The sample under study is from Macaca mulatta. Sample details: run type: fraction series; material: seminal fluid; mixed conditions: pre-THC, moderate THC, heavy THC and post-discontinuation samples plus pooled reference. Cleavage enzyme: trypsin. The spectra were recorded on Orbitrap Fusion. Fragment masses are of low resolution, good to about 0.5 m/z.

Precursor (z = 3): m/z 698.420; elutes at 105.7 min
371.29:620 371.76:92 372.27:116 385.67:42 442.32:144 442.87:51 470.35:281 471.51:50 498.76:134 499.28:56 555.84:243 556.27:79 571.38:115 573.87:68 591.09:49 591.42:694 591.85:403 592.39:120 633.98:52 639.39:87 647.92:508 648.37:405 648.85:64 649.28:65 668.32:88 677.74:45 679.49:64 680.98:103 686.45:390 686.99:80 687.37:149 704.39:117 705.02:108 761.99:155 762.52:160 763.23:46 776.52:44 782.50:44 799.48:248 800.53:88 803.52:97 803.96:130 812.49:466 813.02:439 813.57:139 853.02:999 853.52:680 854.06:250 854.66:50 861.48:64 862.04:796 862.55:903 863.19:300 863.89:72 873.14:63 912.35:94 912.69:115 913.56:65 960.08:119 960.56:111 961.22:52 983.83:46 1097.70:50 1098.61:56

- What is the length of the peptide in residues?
  It has 17 residues.

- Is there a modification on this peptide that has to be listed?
  Yes. On the peptide: a TMTpro tag on the N-terminus.

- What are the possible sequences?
  (+304.21)-HAGTVLLNALLDTVPVR
Probability correct: 99%

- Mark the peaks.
  853.02 (b14-H2O^2), 862.04 (b14^2), 591.42 (b9^2), 371.29 (y3), 647.92 (b10^2), 812.49 (b13^2), 686.45 (y6), 470.35 (y4), 799.48 (y7), 555.84 (b8^2), 761.99 (b12^2), 442.32 (b1), 498.76 (b7^2), 960.08 (b16^2), 704.39 (b11^2), 571.38 (y5), 912.69 (y8), 803.52 (b13-H2O^2), 668.32 (y6-H2O), 800.53 (y7 isotope), 639.39 (b10-NH3^2 or b10-H2O^2), 913.56 (y8 isotope), 471.51 (y4 isotope), 1097.70 (y10)

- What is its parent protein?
  Phospholipid transfer protein (PLTP, F6RAY8), residues 210 to 226 (other genes whose proteins hold it: 1).

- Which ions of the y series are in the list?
  y3, y4, y5, y6, y7, y8 and y10.

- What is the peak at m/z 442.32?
  Identity of m/z 442.32: b1 - the first residue (H), charge 1+.

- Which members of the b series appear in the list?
  b1, b7, b8, b9, b10, b11, b12, b13, b14 and b16.